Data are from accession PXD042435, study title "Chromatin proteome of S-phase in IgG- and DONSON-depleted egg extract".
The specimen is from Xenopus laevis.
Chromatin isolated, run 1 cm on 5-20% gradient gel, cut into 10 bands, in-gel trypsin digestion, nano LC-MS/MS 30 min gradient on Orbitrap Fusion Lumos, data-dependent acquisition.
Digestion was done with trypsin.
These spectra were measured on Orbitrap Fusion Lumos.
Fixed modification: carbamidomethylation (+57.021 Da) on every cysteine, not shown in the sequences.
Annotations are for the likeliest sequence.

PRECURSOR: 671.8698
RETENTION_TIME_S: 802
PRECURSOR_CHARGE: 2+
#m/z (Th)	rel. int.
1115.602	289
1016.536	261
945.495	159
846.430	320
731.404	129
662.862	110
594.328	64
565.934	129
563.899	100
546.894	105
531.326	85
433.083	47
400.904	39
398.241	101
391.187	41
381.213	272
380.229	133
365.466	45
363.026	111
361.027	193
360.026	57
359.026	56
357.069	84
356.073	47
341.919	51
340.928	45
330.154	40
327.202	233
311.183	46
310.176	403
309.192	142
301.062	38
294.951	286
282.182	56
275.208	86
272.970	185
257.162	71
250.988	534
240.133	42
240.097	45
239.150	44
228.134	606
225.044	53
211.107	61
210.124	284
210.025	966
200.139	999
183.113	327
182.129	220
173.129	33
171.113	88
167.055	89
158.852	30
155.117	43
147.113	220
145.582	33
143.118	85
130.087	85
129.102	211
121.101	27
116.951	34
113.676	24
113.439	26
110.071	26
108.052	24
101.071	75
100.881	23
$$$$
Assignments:
147.11 → y1 +K
275.21 → y2 +K
531.33 → y4 +QQ
731.40 → y6 +AE
846.43 → y7 +D
945.50 → y8 +V
1016.54 → y9 +A
1115.60 → y10 +V
228.13 → b2 +QV
327.20 → b3 +V
398.24 → b4 +A
129.10 → y1-H2O
130.09 → y1-NH3
210.12 → b2-H2O
211.11 → b2-NH3
309.19 → b3-H2O
310.18 → b3-NH3
380.23 → b4-H2O
381.21 → b4-NH3
594.33 → b6-H2O
101.07 → a1
200.14 → a2
662.86 → parent-H2O^2+
143.12 → internal-VA-CO
171.11 → internal-VA
257.16 → internal-QK
Peptide: QVVAVDAEQQKK (confidence 99%)
Modifications: none
Calculated mass: 1341.7252 Da
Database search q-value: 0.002
Neutral mass: 1341.725 Da